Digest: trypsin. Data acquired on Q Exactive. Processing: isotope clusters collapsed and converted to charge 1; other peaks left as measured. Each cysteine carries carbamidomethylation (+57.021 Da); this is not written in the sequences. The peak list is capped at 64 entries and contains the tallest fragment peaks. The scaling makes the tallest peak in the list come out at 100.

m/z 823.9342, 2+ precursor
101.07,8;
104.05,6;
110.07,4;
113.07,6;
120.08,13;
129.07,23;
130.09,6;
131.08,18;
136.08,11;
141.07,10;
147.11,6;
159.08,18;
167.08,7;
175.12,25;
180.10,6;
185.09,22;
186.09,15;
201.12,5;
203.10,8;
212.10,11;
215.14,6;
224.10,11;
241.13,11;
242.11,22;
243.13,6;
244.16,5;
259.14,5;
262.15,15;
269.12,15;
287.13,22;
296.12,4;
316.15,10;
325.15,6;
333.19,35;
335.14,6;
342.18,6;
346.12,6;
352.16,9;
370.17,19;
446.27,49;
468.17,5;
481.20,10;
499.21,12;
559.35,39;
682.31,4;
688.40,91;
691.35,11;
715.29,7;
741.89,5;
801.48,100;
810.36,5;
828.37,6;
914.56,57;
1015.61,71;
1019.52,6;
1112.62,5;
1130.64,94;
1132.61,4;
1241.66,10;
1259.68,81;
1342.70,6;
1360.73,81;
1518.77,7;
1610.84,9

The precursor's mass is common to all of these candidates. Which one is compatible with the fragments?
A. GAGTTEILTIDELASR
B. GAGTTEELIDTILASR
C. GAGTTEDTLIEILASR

GAGTTEDTLIEILASR, listed as C. Per candidate, the matched b and y ions number 11 for A, 12 for B and 15 for C.

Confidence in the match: confident
Marked peaks: 101.07 = a2, 129.07 = b2, 131.08 = int(GT-28), 141.07 = int(GT-18), 159.08 = int(GT), 175.12 = y1, 185.09 = int(TT-18), 186.09 = b3, 203.10 = int(TT), 215.14 = int(TL), 243.13 = int(IE), 259.14 = a4, 262.15 = y2, 269.12 = b4-18, 287.13 = b4, 333.19 = y3, 346.12 = int(TED), 370.17 = b5-18, 446.27 = y4, 499.21 = b6-18, 559.35 = y5, 688.40 = y6, 715.29 = b8-18, 801.48 = y7, 828.37 = b9-18, 914.56 = y8, 1015.61 = y9, 1112.62 = y10-18, 1130.64 = y10, 1241.66 = y11-18, 1259.68 = y11, 1360.73 = y12